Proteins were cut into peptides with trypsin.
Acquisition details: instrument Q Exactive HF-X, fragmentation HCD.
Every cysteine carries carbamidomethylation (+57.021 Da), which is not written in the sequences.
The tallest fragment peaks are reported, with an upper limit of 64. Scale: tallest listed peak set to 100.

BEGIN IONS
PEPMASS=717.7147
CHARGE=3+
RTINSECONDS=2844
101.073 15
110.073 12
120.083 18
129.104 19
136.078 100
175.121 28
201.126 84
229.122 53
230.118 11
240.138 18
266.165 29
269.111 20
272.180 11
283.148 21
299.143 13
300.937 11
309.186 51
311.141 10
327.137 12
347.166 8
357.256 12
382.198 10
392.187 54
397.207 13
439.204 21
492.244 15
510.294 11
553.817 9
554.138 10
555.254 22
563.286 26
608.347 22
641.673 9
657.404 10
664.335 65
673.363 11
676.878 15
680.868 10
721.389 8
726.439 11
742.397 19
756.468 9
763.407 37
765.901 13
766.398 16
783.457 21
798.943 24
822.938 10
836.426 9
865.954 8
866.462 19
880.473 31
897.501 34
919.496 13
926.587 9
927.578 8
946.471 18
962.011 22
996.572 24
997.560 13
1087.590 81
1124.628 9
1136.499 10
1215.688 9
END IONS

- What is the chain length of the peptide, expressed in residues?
  It has 19 residues.

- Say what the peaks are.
  y1 +R (175.121), y4 +TTD (492.244), y5 +A (563.286), y6 +T (664.335), y7 +V (763.407), y9 +GV (919.496), y11 +PA (1087.590), y12 +K (1215.688), y12²⁺ (608.347), y13²⁺ +H (676.878), y14²⁺ +M (742.397), y15²⁺ +I (798.943), y16²⁺ +Y (880.473), y17²⁺ +Y (962.011), y17³⁺ (641.673), b2 +DL (229.122), b3 +Y (392.187), b4 +Y (555.254), a2 (201.126), HK internal (266.165), MH internal (269.111), YY-CO internal (299.143), YY internal (327.137), IMH internal (382.198), MHK internal (397.207), IMHK internal (510.294), imm H (110.073), imm Y (136.078)

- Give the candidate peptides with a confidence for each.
  DLYYIMHKPAGVVTATTDR 99%